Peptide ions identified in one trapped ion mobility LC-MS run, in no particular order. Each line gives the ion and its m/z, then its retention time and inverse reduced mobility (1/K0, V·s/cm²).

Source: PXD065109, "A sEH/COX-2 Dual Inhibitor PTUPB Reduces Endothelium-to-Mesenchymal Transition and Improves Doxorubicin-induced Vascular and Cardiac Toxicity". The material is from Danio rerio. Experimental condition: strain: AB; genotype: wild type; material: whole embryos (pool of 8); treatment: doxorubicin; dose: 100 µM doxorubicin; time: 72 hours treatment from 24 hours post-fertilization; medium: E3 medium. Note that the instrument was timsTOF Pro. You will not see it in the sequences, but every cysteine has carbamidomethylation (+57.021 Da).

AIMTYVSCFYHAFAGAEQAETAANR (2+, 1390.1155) RT 68.9 min; 1/K0 = 1.394
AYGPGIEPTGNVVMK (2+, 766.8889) RT 63.4 min; 1/K0 = 0.989
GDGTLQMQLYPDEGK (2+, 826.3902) RT 61.5 min; 1/K0 = 1.009
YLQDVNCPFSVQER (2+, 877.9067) RT 65.2 min; 1/K0 = 1.066
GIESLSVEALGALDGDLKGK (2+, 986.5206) RT 68.4 min; 1/K0 = 1.257
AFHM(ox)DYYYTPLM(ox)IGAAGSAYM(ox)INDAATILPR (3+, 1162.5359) RT 68.6 min; 1/K0 = 1.095
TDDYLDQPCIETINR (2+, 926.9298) RT 59.6 min; 1/K0 = 1.085
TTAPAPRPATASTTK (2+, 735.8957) RT 20.2 min; 1/K0 = 0.968
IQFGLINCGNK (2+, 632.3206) RT 67.2 min; 1/K0 = 0.898
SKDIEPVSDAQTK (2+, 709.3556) RT 21.8 min; 1/K0 = 0.954
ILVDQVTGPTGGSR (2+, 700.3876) RT 59.8 min; 1/K0 = 0.930
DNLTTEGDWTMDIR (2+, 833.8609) RT 66.8 min; 1/K0 = 1.027
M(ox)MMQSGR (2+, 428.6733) RT 16.5 min; 1/K0 = 0.739
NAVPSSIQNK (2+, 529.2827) RT 22.4 min; 1/K0 = 0.819
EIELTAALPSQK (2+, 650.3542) RT 66.8 min; 1/K0 = 0.906
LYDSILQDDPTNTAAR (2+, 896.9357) RT 64.7 min; 1/K0 = 1.058
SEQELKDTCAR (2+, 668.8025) RT 18.9 min; 1/K0 = 0.907
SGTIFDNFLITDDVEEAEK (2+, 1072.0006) RT 67.6 min; 1/K0 = 1.174
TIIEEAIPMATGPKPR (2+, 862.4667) RT 68.0 min; 1/K0 = 1.144
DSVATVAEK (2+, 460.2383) RT 21.5 min; 1/K0 = 0.765
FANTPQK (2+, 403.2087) RT 18.2 min; 1/K0 = 0.719
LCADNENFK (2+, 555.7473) RT 24.1 min; 1/K0 = 0.836
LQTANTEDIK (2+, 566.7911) RT 23.4 min; 1/K0 = 0.854
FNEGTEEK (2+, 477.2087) RT 17.8 min; 1/K0 = 0.779
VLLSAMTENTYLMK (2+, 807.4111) RT 67.6 min; 1/K0 = 1.054
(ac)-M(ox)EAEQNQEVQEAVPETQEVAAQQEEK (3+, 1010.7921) RT 38.3 min; 1/K0 = 1.014
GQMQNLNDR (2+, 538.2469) RT 20.7 min; 1/K0 = 0.824
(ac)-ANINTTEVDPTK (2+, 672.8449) RT 36.7 min; 1/K0 = 0.919
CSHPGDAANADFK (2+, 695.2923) RT 21.5 min; 1/K0 = 0.943
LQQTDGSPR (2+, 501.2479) RT 17.0 min; 1/K0 = 0.769
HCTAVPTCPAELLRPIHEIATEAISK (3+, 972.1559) RT 70.1 min; 1/K0 = 1.054
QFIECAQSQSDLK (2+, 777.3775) RT 57.8 min; 1/K0 = 1.011
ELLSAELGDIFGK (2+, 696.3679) RT 67.9 min; 1/K0 = 0.960
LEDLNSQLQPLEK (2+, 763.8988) RT 63.3 min; 1/K0 = 0.989
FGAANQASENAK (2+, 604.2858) RT 20.0 min; 1/K0 = 0.874
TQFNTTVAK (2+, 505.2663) RT 24.2 min; 1/K0 = 0.809
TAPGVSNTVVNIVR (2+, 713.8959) RT 66.8 min; 1/K0 = 0.969
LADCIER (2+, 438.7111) RT 23.5 min; 1/K0 = 0.753
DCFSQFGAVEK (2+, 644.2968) RT 58.8 min; 1/K0 = 0.898
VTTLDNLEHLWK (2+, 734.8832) RT 68.5 min; 1/K0 = 1.027
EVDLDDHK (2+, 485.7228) RT 19.9 min; 1/K0 = 0.789
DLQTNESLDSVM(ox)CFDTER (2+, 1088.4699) RT 60.2 min; 1/K0 = 1.145
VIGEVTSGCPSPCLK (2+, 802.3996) RT 59.4 min; 1/K0 = 0.985
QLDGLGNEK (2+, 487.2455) RT 24.2 min; 1/K0 = 0.797
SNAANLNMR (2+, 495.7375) RT 23.3 min; 1/K0 = 0.792
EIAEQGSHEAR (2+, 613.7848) RT 16.9 min; 1/K0 = 0.925
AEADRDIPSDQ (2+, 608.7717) RT 21.3 min; 1/K0 = 0.843
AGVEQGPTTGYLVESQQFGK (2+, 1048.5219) RT 61.5 min; 1/K0 = 1.150
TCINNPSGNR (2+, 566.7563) RT 19.2 min; 1/K0 = 0.820
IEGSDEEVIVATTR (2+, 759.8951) RT 58.6 min; 1/K0 = 0.994
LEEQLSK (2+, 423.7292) RT 21.5 min; 1/K0 = 0.757
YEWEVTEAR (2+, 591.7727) RT 63.2 min; 1/K0 = 0.879
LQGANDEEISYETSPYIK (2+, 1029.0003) RT 60.0 min; 1/K0 = 1.148
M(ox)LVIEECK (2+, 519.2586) RT 58.9 min; 1/K0 = 0.822
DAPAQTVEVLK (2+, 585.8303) RT 57.9 min; 1/K0 = 0.854
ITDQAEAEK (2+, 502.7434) RT 17.5 min; 1/K0 = 0.795